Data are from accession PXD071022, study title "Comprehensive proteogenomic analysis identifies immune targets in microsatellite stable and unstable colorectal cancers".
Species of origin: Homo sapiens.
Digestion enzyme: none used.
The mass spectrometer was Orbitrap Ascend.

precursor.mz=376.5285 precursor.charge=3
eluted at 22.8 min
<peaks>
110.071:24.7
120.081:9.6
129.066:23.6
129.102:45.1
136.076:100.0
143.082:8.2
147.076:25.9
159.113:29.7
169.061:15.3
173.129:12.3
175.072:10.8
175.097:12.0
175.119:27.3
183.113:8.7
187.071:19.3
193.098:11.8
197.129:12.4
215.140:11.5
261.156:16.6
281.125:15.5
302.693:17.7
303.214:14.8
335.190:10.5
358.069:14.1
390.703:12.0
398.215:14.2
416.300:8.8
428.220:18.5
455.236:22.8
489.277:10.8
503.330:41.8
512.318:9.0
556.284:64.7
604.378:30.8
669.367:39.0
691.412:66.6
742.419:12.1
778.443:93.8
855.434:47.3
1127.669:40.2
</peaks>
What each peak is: 175.119 y1 +R | 303.214 y2 +K | 416.300 y3 +I | 503.330 y4 +S | 604.378 y5 +T | 302.693 y5++ | 691.412 y6 +S | 778.443 y7 +S | 187.071 b2 +EG | 169.061 b2-H2O | 136.076 immonium Y
Putative peptide: EGYSSTSIKR (firm)
Elemental formula: C47H78N14O18
Theoretical neutral mass: 1126.5619 Da
Precursor error: +1.6 ppm
Intensity explained: 42%
Bond coverage: 8 of 9
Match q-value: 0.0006
Species: Homo sapiens
Precursor neutral mass: 1126.564 Da
Looks chimeric with: SSVGEITGHNK (3+, m/z 376.86): 175.072 b2 | 261.156 y2 | 398.215 y3 | 455.236 y4 | 556.284 y5 | 669.367 y6 | 855.434 y8